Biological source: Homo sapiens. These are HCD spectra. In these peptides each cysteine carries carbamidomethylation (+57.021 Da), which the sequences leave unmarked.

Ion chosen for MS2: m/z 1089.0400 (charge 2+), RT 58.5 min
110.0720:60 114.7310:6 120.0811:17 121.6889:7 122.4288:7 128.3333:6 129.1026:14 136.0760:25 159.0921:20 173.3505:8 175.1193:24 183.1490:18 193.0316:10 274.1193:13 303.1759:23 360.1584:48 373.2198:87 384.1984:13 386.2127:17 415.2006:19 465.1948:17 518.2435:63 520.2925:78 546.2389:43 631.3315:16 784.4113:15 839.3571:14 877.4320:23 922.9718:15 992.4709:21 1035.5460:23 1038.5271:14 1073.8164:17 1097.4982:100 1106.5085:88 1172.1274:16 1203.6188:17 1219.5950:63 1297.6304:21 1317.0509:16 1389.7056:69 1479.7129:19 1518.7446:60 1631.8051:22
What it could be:
1. LMDWIEGLINDEEVFPTR 99%
Mass error: +6.6 ppm | Share of listed intensity explained: 56% | Bond coverage: 11 of 17 | Species: Homo sapiens | Observed mass: 2176.065 Da | Stretches of unproven order: L1-D3, G7-L8, E12-V14, P16-T17
Labelled peaks: 120.0811 imm(F) | 159.0921 imm(W) | 175.1193 y(1) | 360.1584 b(3) | 373.2198 y(3) | 415.2006 internal DWI | 518.2435 a(4) | 520.2925 y(4) | 546.2389 b(4) | 877.4320 y(7) | 992.4709 y(8) | 1106.5085 y(9) | 1219.5950 y(10) | 1389.7056 y(12) | 1518.7446 y(13)